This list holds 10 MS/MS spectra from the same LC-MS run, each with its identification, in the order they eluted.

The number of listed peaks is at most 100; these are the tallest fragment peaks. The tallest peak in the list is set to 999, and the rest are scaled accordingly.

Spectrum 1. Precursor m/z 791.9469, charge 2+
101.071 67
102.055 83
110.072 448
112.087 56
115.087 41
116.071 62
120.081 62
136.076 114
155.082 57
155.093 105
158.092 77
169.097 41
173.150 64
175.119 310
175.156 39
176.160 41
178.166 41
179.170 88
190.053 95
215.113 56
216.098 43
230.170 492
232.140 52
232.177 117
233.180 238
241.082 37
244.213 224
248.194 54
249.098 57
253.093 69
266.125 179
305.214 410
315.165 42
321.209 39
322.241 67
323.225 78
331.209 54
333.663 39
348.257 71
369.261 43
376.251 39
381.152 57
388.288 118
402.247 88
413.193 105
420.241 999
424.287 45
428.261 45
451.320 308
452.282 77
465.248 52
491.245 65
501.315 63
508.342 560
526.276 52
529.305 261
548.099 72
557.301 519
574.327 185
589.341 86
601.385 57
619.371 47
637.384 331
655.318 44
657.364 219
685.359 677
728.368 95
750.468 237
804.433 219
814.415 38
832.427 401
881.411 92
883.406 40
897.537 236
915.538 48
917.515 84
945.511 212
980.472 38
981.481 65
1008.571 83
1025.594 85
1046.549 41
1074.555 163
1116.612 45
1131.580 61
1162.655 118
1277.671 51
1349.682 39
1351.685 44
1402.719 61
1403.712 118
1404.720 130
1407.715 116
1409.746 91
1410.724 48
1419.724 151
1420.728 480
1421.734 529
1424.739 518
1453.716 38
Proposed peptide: [+304.2071]-DHQFLEGK[+304.2071] isolated at M+1 [high]
Peaks accounted for: 420.241 -> b1 | 685.359 -> b3 | 508.342 -> y2 | 557.301 -> b2 | 110.072 -> imm H | 305.214 -> whole tag | 832.427 -> b4 | 637.384 -> y3 | 451.320 -> y1 | 529.305 -> a2 | 750.468 -> y4 | 897.537 -> y5 | 657.364 -> a3 | 804.433 -> a4 | 945.511 -> b5 | 266.125 -> int. HQ | 1074.555 -> b6 | 1162.655 -> y7 | 413.193 -> int. HQF | 1025.594 -> y6 | 917.515 -> a5 | 102.055 -> imm E | 1008.571 -> y6-NH3 | 101.071 -> imm Q | 120.081 -> imm F | 1131.580 -> b7 | 526.276 -> int. HQFL | 619.371 -> y3-H2O | 814.415 -> b4-H2O

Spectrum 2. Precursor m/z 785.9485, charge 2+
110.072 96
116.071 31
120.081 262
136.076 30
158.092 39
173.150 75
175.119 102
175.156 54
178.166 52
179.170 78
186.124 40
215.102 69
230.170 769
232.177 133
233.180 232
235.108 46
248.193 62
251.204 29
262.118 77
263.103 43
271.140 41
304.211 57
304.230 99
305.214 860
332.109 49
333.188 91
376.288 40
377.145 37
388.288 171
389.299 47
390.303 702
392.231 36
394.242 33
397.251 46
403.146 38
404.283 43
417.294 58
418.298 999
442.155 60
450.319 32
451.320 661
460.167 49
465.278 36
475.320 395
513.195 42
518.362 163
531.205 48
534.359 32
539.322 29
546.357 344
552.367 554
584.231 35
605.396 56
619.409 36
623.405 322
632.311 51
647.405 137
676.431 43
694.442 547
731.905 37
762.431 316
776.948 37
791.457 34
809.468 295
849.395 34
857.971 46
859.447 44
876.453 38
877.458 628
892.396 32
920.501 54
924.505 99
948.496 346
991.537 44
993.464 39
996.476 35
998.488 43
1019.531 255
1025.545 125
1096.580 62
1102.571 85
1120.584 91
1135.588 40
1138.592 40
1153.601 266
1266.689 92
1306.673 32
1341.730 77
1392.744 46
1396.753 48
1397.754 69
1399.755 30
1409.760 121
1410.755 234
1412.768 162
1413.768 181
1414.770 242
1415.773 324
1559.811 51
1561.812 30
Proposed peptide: [+304.2071]-IGATDDAATK[+304.2071] [high]
Peaks accounted for: 418.298 -> b1 | 305.214 -> whole tag | 390.303 -> a1 | 451.320 -> y1 | 877.458 -> b6 | 552.367 -> y2 | 694.442 -> y4 | 475.320 -> b2 | 948.496 -> b7 | 546.357 -> b3 | 623.405 -> y3 | 762.431 -> b5 | 809.468 -> y5 | 1153.601 -> y9 | 1019.531 -> b8 | 518.362 -> a3 | 647.405 -> b4 | 1025.545 -> y7 | 1120.584 -> b9 | 1102.571 -> b9-H2O | 1096.580 -> y8 | 605.396 -> y3-H2O | 920.501 -> a7 | 332.109 -> int. TDD | 991.537 -> a8 | 859.447 -> b6-H2O | 676.431 -> y4-H2O | 1135.588 -> y9-H2O | 403.146 -> int. ATDD | 776.948 -> p-H2O 2+ | 619.409 -> a4 | 791.457 -> y5-H2O | 534.359 -> y2-H2O

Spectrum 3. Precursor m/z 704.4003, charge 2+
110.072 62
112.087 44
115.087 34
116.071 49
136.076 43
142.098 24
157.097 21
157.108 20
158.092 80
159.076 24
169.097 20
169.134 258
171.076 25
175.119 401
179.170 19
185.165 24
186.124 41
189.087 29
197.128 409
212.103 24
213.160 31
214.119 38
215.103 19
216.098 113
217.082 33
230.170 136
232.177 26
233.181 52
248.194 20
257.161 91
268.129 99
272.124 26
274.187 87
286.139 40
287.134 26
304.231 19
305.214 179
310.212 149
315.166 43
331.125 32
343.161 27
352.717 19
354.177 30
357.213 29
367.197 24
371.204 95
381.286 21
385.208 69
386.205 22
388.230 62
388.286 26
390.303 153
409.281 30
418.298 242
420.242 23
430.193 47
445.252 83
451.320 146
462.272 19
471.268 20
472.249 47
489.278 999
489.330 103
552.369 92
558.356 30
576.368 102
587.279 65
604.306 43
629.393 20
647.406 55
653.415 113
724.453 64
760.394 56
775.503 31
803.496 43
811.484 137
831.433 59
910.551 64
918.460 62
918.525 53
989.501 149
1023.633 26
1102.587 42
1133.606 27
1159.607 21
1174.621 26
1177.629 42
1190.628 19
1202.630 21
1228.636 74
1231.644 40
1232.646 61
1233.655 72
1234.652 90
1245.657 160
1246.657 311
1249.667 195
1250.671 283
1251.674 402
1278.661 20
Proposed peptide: [+304.2071]-LASAGVDTNVR isolated at M+1 [high]
Peaks accounted for: 489.278 -> y4 | 175.119 -> y1 | 418.298 -> b1 | 305.214 -> whole tag | 390.303 -> a1 | 989.501 -> y10 | 216.098 -> int. SAG | 489.330 -> b2 | 576.368 -> b3 | 371.204 -> y3-NH3 | 257.161 -> y2-NH3 | 274.187 -> y2 | 158.092 -> y1-NH3 | 587.279 -> y5-NH3 | 388.230 -> y3 | 918.460 -> y9 | 831.433 -> y8 | 760.394 -> y7 | 647.406 -> b4 | 918.525 -> b7 | 430.193 -> int. VDTN | 472.249 -> y4-NH3 | 112.087 -> imm R-NH3 | 604.306 -> y5 | 315.166 -> int. TNV | 803.496 -> b6 | 331.125 -> int. DTN | 775.503 -> a6 | 558.356 -> b3-H2O | 1133.606 -> b9 | 343.161 -> int. AGVD | 272.124 -> int. GVD | 287.134 -> int. ASAG | 471.268 -> y4-H2O | 157.108 -> y1-H2O | 629.393 -> b4-H2O

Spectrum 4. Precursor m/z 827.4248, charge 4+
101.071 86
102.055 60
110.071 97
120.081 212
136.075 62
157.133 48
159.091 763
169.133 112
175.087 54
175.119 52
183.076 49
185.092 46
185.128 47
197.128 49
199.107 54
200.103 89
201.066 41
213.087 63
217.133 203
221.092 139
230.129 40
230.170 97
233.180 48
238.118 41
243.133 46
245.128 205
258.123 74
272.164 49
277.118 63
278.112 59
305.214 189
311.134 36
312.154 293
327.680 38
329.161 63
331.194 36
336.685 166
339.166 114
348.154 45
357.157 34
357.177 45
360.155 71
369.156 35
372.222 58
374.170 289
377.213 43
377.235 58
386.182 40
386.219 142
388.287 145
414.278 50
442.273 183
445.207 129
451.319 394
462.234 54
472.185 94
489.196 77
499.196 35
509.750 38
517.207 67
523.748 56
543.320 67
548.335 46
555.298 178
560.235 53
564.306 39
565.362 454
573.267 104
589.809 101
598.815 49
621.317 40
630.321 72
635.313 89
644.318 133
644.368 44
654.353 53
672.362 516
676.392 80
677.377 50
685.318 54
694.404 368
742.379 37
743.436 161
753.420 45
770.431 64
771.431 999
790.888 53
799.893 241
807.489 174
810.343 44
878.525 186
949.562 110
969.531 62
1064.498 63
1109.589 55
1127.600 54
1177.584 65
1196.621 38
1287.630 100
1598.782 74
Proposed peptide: [+304.2071]-HTEVPTGTC[+57.0215]PVDPFEAQWAALENK[+304.2071] isolated at M+1 [high]
Peaks accounted for: 771.431 -> b4 | 159.091 -> imm W | 672.362 -> b3 | 565.362 -> y2 | 451.319 -> y1 | 694.404 -> y3 | 312.154 -> int. PVD | 374.170 -> int. PFE | 799.893 -> b12 2+ | 120.081 -> imm F | 245.128 -> int. PF | 217.133 -> int. PF-CO | 305.214 -> whole tag | 878.525 -> y5 | 442.273 -> b1 | 555.298 -> b8-H2O 2+ | 807.489 -> y4 | 336.685 -> b3 2+ | 743.436 -> a4 | 386.219 -> b4 2+ | 644.318 -> b9 2+ | 445.207 -> int. PFEA | 339.166 -> int. LEN-H2O | 169.133 -> int. VP-CO | 949.562 -> y6 | 573.267 -> int. PFEAQ | 1287.630 -> b9 | 110.071 -> imm H | 472.185 -> int. C[+57.0215]PVD | 200.103 -> int. AQ | 635.313 -> b9-H2O 2+ | 101.071 -> imm Q | 676.392 -> y3-H2O | 489.196 -> int. DPFE | 258.123 -> int. WA | 1598.782 -> b12 | 360.155 -> int. DPF | 517.207 -> int. PTGTC[+57.0215] | 543.320 -> b2 | 329.161 -> int. WAA | 213.087 -> int. DP | 277.118 -> int. FE | 969.531 -> b6 | 102.055 -> imm E | 1109.589 -> b8-H2O | 685.318 -> int. PVDPFE | 1127.600 -> b8 | 199.107 -> int. PT | 790.888 -> b12-H2O 2+ | 654.353 -> b3-H2O | 677.377 -> y3-NH3 | 414.278 -> a1 | 197.128 -> int. VP | 272.164 -> b2 2+ | 157.133 -> int. AL-CO | 185.128 -> int. AL | 548.335 -> y2-NH3 | 243.133 -> int. LE | 185.092 -> int. DP-CO | 357.177 -> int. LEN | 348.154 -> int. FEA | 753.420 -> b4-H2O | 644.368 -> a3 | 377.213 -> b4-H2O 2+ | 230.129 -> int. WA-CO | 386.182 -> int. AQW | 564.306 -> b8 2+ | 327.680 -> b3-H2O 2+ | 742.379 -> b11 2+ | 357.157 -> int. C[+57.0215]PV

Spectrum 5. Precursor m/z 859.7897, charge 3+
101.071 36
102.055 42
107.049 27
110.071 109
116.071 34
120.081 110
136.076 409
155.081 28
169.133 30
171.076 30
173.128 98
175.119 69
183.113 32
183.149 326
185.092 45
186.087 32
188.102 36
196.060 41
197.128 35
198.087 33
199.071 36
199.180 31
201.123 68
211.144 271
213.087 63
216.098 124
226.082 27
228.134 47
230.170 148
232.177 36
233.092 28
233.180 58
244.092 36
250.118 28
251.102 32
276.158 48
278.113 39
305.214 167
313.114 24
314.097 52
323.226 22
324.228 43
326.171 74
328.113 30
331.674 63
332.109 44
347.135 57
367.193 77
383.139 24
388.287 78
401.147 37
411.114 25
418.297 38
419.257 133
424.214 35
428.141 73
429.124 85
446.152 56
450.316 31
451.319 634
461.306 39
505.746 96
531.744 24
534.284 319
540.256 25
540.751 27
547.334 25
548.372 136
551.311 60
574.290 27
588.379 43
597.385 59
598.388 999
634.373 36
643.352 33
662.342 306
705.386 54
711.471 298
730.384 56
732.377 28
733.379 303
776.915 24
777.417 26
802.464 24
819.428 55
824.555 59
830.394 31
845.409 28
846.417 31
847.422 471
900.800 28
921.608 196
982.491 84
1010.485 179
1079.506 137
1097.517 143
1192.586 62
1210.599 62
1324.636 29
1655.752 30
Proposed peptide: [+304.2071]-NDQANYSLNTDDPLIFK[+304.2071] isolated at M+1 [high]
Peaks accounted for: 598.388 -> y2 | 451.319 -> y1 | 847.422 -> b5 | 136.076 -> imm Y | 183.149 -> int. PL-CO | 534.284 -> b2 | 662.342 -> b3 | 733.379 -> b4 | 711.471 -> y3 | 211.144 -> int. PL | 921.608 -> y5 | 1010.485 -> b6 | 305.214 -> whole tag | 1097.517 -> b7 | 1079.506 -> b7-H2O | 419.257 -> b1 | 216.098 -> int. NT | 120.081 -> imm F | 173.128 -> int. SL-CO | 982.491 -> a6 | 326.171 -> int. DPL | 201.123 -> int. SL | 213.087 -> int. DP | 1192.586 -> b8-H2O | 1210.599 -> b8 | 824.555 -> y4 | 446.152 -> int. NTDD | 819.428 -> a5 | 705.386 -> a4 | 314.097 -> int. TDD-H2O | 228.134 -> int. LN | 185.092 -> int. DP-CO | 332.109 -> int. TDD | 324.228 -> int. PLI | 461.306 -> y5 2+ | 278.113 -> int. NY | 101.071 -> imm Q | 244.092 -> int. DQ | 188.102 -> int. NT-CO | 198.087 -> int. NT-H2O | 186.087 -> int. AN | 251.102 -> int. YS | 183.113 -> int. SL-H2O | 830.394 -> b5-NH3 | 328.113 -> int. DDP | 1655.752 -> b12 | 1324.636 -> b9 | 250.118 -> int. NY-CO | 233.092 -> int. YS-H2O

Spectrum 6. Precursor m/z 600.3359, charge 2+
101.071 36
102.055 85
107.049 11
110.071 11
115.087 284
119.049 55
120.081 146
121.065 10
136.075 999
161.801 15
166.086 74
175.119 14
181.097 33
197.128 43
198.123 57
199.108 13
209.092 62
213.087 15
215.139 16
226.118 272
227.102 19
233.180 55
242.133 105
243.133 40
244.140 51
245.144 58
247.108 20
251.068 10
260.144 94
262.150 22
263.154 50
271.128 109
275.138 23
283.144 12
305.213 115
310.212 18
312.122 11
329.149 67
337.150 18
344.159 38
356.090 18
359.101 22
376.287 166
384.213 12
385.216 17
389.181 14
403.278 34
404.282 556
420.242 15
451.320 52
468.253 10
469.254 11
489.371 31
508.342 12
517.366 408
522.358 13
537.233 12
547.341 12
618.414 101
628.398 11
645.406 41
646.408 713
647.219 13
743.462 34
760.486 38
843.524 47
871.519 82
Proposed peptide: [+304.2071]-VIEPQYF [high]
Peaks accounted for: 136.075 -> imm Y | 646.408 -> b3 | 404.282 -> b1 | 517.366 -> b2 | 226.118 -> int. PQ | 376.287 -> a1 | 120.081 -> imm F | 305.213 -> whole tag | 618.414 -> a3 | 102.055 -> imm E | 871.519 -> b5 | 166.086 -> y1 | 329.149 -> y2 | 209.092 -> int. EP-H2O | 198.123 -> int. PQ-CO | 843.524 -> a5 | 243.133 -> int. IE | 101.071 -> imm Q | 743.462 -> b4 | 489.371 -> a2 | 227.102 -> int. EP | 215.139 -> int. IE-CO | 389.181 -> int. PQY | 199.108 -> int. EP-CO | 537.233 -> y4-NH3 | 628.398 -> b3-H2O

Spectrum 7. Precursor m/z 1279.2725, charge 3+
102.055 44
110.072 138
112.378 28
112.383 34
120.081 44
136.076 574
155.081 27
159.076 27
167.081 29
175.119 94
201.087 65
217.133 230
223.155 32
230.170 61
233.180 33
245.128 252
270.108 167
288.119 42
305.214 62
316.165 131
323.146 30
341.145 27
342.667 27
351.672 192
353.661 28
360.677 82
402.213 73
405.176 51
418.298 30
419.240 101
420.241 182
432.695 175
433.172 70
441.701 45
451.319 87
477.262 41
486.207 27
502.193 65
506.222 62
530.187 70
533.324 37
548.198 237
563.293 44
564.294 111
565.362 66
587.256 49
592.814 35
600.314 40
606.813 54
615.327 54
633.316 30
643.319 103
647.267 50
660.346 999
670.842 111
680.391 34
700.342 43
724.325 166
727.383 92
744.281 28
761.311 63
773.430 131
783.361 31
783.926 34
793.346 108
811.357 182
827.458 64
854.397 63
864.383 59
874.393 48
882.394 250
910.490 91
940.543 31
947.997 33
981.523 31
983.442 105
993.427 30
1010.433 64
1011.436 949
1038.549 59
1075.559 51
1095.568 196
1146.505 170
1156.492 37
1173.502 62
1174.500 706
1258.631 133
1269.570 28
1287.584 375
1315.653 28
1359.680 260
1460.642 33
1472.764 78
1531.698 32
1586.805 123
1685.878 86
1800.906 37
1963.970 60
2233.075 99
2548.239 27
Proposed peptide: [+304.2071]-DGSC[+57.0215]SAEYIPFAPGDYDVNITYGGAHIPGSPFR isolated at M+1 [high]
Peaks accounted for: 660.346 -> y6 | 1011.436 -> b7 | 1174.500 -> b8 | 136.076 -> imm Y | 1287.584 -> b9 | 1359.680 -> y13 | 245.128 -> y4-NH3 2+ | 882.394 -> b6 | 548.198 -> int. PGDYD | 1095.568 -> y11 | 420.241 -> b1 | 811.357 -> b5 | 1146.505 -> a8 | 270.108 -> int. PGD | 724.325 -> b4 | 110.072 -> imm H | 1258.631 -> y12 | 773.430 -> y7 | 316.165 -> int. PFA | 1586.805 -> y15 | 564.294 -> b3 | 793.346 -> b5-H2O | 983.442 -> a7 | 643.319 -> y6-NH3 | 419.240 -> y3 | 2233.075 -> y21 | 175.119 -> y1 | 910.490 -> y8 | 1685.878 -> y16 | 1472.764 -> y14 | 402.213 -> y3-NH3 | 433.172 -> int. PGDY | 201.087 -> int. AE | 854.397 -> a6 | 305.214 -> whole tag | 1963.970 -> y18 | 1038.549 -> y10 | 864.383 -> b6-H2O | 647.267 -> int. PGDYDV | 120.081 -> imm F | 563.293 -> y5 | 102.055 -> imm E | 288.119 -> int. SAE | 477.262 -> b2 | 1800.906 -> y17 | 1156.492 -> b8-H2O | 1531.698 -> b11 | 783.361 -> a5 | 981.523 -> y9 | 993.427 -> b7-H2O | 323.146 -> int. GGAH | 1269.570 -> b9-H2O | 341.145 -> int. APGD | 2548.239 -> y24 | 159.076 -> int. SA | 155.081 -> int. PG

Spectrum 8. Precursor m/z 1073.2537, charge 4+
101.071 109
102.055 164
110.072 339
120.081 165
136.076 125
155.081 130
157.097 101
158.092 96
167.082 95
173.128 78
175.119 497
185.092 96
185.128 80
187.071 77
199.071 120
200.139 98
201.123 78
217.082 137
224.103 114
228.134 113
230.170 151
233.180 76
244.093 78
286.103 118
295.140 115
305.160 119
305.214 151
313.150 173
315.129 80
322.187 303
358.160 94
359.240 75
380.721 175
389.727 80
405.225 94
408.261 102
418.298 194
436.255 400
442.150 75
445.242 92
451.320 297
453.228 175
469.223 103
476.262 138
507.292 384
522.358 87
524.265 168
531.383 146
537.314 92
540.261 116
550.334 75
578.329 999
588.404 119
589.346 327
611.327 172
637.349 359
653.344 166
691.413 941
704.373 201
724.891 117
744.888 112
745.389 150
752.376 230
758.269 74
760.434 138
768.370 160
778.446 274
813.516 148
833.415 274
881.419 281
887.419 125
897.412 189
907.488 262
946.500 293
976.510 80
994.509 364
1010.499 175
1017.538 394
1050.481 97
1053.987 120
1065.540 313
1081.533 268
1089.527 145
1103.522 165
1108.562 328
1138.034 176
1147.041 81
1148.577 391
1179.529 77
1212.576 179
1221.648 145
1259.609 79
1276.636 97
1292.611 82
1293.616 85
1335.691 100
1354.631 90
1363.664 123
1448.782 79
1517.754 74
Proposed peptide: [+304.2071]-MAAISESNINLC[+57.0215]GSHC[+57.0215]GVSIGEDGPSQMALEDLAM[+15.9949]FR isolated at M+2 [fairly high]; or [+304.2071]-MAAISESNINLC[+57.0215]GSHC[+57.0215]GVSIGEDGPSQM[+15.9949]ALEDLAMFR isolated at M+2 [very low]
Peaks accounted for (first sequence): 578.329 -> b3 | 691.413 -> b4 | 175.119 -> y1 | 436.255 -> b1 | 1017.538 -> y9-CH4SO | 1148.577 -> y10-CH4SO | 507.292 -> b2 | 110.072 -> imm H | 1108.562 -> b8 | 589.346 -> y5-CH4SO | 322.187 -> y2 | 946.500 -> y8-CH4SO | 778.446 -> b5 | 833.415 -> y7-CH4SO | 1081.533 -> y9 | 907.488 -> b6 | 704.373 -> y6-CH4SO | 897.412 -> y7 | 1212.576 -> y10 | 1138.034 -> b19-H2O 2+ | 1010.499 -> y8 | 313.150 -> int. PSQ | 653.344 -> y5 | 1103.522 -> b18 2+ | 120.081 -> imm F | 102.055 -> imm E | 768.370 -> y6 | 305.214 -> whole tag | 1221.648 -> b9 | 760.434 -> b5-H2O | 476.262 -> y4-CH4SO | 217.082 -> int. SE | 155.081 -> int. GP | 1363.664 -> y12-CH4SO | 199.071 -> int. SE-H2O | 1053.987 -> b17 2+ | 305.160 -> y2-NH3 | 540.261 -> y4 | 295.140 -> int. PSQ-H2O | 228.134 -> int. NI | 101.071 -> imm Q | 469.223 -> y3 | 408.261 -> a1 | 157.097 -> int. GV | 1335.691 -> b10 | 200.139 -> int. NI-CO | 1276.636 -> y11-CH4SO | 185.092 -> int. PS | 158.092 -> y1-NH3 | 167.082 -> int. PS-H2O | 358.160 -> int. LED | 405.225 -> y3-CH4SO | 1147.041 -> b19 2+ | 976.510 -> b7-H2O | 185.128 -> int. AI | 1448.782 -> b11 | 201.123 -> int. IS | 173.128 -> int. IS-CO | 187.071 -> int. GE | 442.150 -> int. C[+57.0215]GSH | 550.334 -> a3

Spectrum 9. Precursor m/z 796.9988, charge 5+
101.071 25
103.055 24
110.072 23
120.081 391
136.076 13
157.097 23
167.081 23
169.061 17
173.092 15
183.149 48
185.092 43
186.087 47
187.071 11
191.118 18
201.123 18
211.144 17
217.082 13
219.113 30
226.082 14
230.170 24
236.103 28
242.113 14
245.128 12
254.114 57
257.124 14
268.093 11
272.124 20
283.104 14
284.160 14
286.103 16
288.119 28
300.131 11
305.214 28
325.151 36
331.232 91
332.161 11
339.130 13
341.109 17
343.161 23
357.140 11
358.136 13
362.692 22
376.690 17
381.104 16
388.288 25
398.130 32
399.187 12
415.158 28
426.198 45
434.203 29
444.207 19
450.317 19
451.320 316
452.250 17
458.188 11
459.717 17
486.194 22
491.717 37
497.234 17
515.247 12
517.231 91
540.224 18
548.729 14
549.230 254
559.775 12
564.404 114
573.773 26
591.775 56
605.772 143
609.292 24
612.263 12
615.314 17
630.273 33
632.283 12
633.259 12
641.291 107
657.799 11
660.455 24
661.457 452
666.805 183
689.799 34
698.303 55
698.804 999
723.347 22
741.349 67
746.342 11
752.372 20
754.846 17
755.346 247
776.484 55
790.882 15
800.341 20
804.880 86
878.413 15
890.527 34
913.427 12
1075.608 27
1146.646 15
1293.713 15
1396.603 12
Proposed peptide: [+304.2071]-M[+15.9949]YHDDDLADLVFPSSATADTSIFAGQNDPLK[+304.2071] isolated at M+2 [high]
Peaks accounted for: 698.804 -> b9 2+ | 661.457 -> y3 | 120.081 -> imm F | 451.320 -> y1 | 549.230 -> b6 2+ | 755.346 -> b10 2+ | 605.772 -> b7 2+ | 564.404 -> y2 | 641.291 -> b8 2+ | 331.232 -> y3 2+ | 804.880 -> b11 2+ | 254.114 -> int. PSS-H2O | 776.484 -> y4 | 183.149 -> int. PL-CO | 186.087 -> int. GQ | 185.092 -> int. PS | 491.717 -> b5 2+ | 890.527 -> y5 | 689.799 -> b9-H2O 2+ | 219.113 -> int. FA | 434.203 -> b4 2+ | 305.214 -> whole tag | 415.158 -> int. GQND | 288.119 -> int. TAD | 1075.608 -> y7 | 101.071 -> imm Q | 110.072 -> imm H | 167.081 -> int. PS-H2O | 343.161 -> int. PSSA | 157.097 -> int. PS-CO | 272.124 -> int. PSS | 752.372 -> b3 | 444.207 -> int. PSSAT | 540.224 -> b6-H2O 2+ | 191.118 -> int. FA-CO | 201.123 -> int. SI | 211.144 -> int. PL | 376.690 -> b3 2+ | 615.314 -> b2 | 452.250 -> b1 | 173.092 -> int. AT | 878.413 -> b12 2+ | 1146.646 -> y8 | 1293.713 -> y9 | 257.124 -> int. AGQ | 136.076 -> imm Y | 217.082 -> int. DT | 358.136 -> int. QND | 245.128 -> int. FP | 1396.603 -> b9 | 515.247 -> int. PSSATA | 632.283 -> b8-H2O 2+ | 746.342 -> b10-H2O 2+ | 187.071 -> int. AD | 332.161 -> int. FPS | 300.131 -> int. GQN

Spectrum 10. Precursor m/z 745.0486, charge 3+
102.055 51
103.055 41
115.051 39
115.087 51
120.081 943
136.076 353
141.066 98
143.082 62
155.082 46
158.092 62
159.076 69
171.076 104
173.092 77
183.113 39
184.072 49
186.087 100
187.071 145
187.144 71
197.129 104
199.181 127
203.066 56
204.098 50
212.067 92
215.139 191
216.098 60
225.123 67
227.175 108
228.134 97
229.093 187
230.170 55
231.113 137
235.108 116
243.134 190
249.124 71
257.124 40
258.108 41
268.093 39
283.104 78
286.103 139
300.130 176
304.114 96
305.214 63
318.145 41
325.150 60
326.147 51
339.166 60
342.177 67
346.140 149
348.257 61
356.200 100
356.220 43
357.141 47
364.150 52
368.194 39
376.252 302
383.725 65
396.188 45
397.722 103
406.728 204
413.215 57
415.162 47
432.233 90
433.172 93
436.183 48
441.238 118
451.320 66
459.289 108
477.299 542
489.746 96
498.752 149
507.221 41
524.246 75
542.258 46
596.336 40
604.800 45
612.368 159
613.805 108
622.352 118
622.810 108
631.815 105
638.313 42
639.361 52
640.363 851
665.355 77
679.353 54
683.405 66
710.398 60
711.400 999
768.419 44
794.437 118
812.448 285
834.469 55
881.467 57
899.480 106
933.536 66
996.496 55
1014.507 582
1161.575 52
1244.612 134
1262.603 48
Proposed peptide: [+304.2071]-ATYATSDFTLLELNNAAN [high]
Peaks accounted for: 711.400 -> b4 | 120.081 -> imm F | 640.363 -> b3 | 1014.507 -> b7 | 477.299 -> b2 | 136.076 -> imm Y | 376.252 -> b1 | 812.448 -> b5 | 215.139 -> int. TL | 243.134 -> int. LE | 229.093 -> int. NN | 300.130 -> int. NNA | 612.368 -> a3 | 346.140 -> int. DFT-H2O | 187.071 -> y2-NH3 | 286.103 -> int. TSD-H2O | 231.113 -> int. FT-H2O | 1244.612 -> b9-H2O | 199.181 -> int. LL-CO | 622.352 -> b3-H2O | 794.437 -> b5-H2O | 235.108 -> int. YA | 459.289 -> b2-H2O | 227.175 -> int. LL | 899.480 -> b6 | 197.129 -> int. TL-H2O | 186.087 -> y2-H2O | 228.134 -> int. LN | 304.114 -> int. TSD | 173.092 -> int. AT | 249.124 -> int. FT | 187.144 -> int. TL-CO | 225.123 -> int. LE-H2O | 342.177 -> int. LNN | 683.405 -> a4 | 305.214 -> whole tag | 143.082 -> int. AA | 348.257 -> a1 | 881.467 -> b6-H2O | 413.215 -> int. LNNA | 203.066 -> int. SD | 996.496 -> b7-H2O | 1161.575 -> b8 | 364.150 -> int. DFT | 102.055 -> imm E | 115.087 -> int. AA-CO | 204.098 -> y2 | 155.082 -> int. AT-H2O | 356.220 -> int. LLE | 258.108 -> y3-NH3 | 257.124 -> y3-H2O | 115.051 -> y1-H2O

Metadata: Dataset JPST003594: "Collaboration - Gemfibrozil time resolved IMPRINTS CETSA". This one is from Homo sapiens. Peptides were generated by digestion with trypsin. The measurements used Q Exactive as the mass spectrometer and HCD for fragmentation.